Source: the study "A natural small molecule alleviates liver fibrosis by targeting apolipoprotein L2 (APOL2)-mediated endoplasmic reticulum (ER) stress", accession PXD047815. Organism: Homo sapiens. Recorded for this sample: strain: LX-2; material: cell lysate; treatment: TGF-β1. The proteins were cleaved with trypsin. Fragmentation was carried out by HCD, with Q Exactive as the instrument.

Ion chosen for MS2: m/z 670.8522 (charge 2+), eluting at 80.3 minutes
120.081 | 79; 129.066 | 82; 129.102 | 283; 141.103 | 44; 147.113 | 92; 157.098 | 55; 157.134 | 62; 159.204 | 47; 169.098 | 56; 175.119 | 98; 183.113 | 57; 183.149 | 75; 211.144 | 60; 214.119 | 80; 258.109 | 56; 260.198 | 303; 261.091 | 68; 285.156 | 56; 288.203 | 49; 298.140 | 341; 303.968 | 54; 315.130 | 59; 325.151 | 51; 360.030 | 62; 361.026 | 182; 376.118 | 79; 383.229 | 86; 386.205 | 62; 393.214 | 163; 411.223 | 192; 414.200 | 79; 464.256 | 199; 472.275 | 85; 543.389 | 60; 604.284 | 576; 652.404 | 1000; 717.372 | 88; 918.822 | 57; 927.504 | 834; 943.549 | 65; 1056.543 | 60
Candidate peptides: {"GVGAEPLLPW[Dioxidation]NR": "85%"}
Modifications: dioxidation on W10
Molecular formula: C60H93N17O18
Calculated monoisotopic mass: 1339.6884 Da
Precursor mass error: +1.0 ppm
Backbone bonds with an ion: 7 of 11
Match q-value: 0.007
Protein's organism: Homo sapiens
Identified fragments: 129.102 = a2; 157.098 = b2; 175.119 = y1; 214.119 = b3; 258.109 = internal GAE; 285.156 = b4; 298.140 = internal AEP; 386.205 = a5; 411.223 = internal AEPL; 414.200 = b5; 464.256 = y7²⁺; 604.284 = y4; 717.372 = y5; 927.504 = y7; 1056.543 = y8